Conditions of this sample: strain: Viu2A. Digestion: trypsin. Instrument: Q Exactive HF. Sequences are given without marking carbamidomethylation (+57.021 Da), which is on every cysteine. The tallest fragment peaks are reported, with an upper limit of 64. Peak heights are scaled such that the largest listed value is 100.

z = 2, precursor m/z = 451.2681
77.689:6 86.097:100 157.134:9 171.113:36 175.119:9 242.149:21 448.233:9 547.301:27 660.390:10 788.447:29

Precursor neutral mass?
900.522 Da. Working: subtract the proton mass 1.00728 from the m/z, then multiply by 2.

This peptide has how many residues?
It has 8 residues.

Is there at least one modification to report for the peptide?
The answer is no.

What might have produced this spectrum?
IGAIVLCR, 99%

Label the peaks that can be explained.
86.097,imm. L/I
171.113,b2
788.447,y7
547.301,y4
242.149,b3
660.390,y5
175.119,y1
448.233,y3

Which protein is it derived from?
histidine kinase (F6W70_06040, A0AAD3X433, Microbacterium maritypicum), residues 272 to 279 (not unique: other genes encoding it, 2).